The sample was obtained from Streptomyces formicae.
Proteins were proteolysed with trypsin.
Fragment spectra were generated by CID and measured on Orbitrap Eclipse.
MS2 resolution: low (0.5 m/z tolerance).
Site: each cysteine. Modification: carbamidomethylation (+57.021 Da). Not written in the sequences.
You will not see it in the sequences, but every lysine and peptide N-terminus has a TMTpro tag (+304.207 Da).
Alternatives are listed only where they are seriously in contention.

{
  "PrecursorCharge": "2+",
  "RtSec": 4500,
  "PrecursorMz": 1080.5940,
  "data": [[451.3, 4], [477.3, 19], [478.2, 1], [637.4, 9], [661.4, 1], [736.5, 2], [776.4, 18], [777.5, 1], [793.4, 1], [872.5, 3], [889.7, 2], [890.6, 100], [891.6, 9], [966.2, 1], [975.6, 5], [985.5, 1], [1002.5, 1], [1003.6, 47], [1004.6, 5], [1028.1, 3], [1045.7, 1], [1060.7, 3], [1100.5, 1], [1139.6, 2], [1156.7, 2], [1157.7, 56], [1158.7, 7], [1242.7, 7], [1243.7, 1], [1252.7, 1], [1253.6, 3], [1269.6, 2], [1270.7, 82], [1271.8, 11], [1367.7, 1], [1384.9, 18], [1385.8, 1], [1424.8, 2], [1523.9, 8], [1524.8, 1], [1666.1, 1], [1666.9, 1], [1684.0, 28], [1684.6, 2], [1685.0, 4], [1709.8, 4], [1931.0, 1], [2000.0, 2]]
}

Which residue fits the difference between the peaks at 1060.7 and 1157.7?
The difference is 97.0, which corresponds to proline (P), residue mass 97.1.

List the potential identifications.
#1 GDPSDNLPGIPGVGEK (very high)

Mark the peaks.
{"y1": 451.3, "b2": 477.3, "b2 iso1": 478.2, "y3": 637.4, "b4": 661.4, "y4": 736.5, "b5": 776.4, "b5 iso1": 777.5, "y6": 890.6, "y6 iso1": 891.6, "a7": 975.6, "b7": 1003.6, "b7 iso1": 1004.6, "y8": 1060.7, "y9": 1157.7, "y9 iso1": 1158.7, "a10": 1242.7, "b10-NH3": 1253.6, "y10 or b10": 1270.7, "b11": 1367.7, "y11": 1384.9, "y11 iso1": 1385.8, "b12": 1424.8, "b13": 1523.9, "b13 iso1": 1524.8, "y14": 1684.0, "b15": 1709.8}

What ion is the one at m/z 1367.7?
m/z 1367.7 is assigned as b11, that is, the first 11 residues (GDPSDNLPGIP), charge 1+.

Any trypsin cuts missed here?
No site was missed.